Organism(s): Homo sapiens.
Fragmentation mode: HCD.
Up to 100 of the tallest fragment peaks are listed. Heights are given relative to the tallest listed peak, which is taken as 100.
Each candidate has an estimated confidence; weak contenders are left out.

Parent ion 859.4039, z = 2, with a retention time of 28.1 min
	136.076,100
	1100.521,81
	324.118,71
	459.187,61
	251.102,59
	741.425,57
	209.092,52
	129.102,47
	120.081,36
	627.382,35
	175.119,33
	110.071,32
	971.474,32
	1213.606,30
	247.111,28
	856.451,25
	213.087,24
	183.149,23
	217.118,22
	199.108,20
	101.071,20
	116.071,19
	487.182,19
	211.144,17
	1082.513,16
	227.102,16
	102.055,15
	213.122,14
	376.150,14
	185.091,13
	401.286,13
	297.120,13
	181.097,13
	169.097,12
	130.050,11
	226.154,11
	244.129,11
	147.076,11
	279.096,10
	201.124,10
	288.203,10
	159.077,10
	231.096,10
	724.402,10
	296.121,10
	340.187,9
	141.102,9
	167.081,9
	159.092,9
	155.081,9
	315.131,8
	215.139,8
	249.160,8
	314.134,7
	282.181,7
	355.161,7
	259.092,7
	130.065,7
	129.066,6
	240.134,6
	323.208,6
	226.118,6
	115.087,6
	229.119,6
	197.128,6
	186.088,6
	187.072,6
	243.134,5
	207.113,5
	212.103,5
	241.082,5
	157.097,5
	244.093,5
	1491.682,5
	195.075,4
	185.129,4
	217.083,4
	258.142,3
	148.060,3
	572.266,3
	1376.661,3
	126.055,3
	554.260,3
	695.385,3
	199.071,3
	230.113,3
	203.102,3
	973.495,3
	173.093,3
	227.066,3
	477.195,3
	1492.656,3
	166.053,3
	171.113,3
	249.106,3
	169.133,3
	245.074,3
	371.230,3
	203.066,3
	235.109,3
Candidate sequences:
#1 EPDYIEDDNPELIR: 0.99
Mods: none
Share of listed intensity explained: 55%
Backbone bonds with an ion: 11 of 13
Neutral mass: 1716.793 Da
Order not fixed by the main ion series: E1-P2, P10-E11
Annotation:
mz,ion
136.076,Y immonium
1100.521,y9
324.118,b3-H2O
251.102,internal-DY-CO
741.425,y6
209.092,b2-H2O
627.382,y5
175.119,y1
971.474,y8
1213.606,y10
856.451,y7
213.087,internal-PD
199.108,a2
487.182,b4-H2O
1082.513,y9-H2O
227.102,b2
102.055,a1
376.150,internal-PDY
185.091,internal-PD-CO
401.286,y3
279.096,internal-DY
288.203,y2
724.402,y6-NH3
340.187,internal-PEL
215.139,internal-IE-CO
314.134,a3
243.134,internal-IE
212.103,internal-NP
1491.682,y12
217.083,internal-ED-CO
1376.661,y11
227.066,internal-ED-H2O
245.074,internal-ED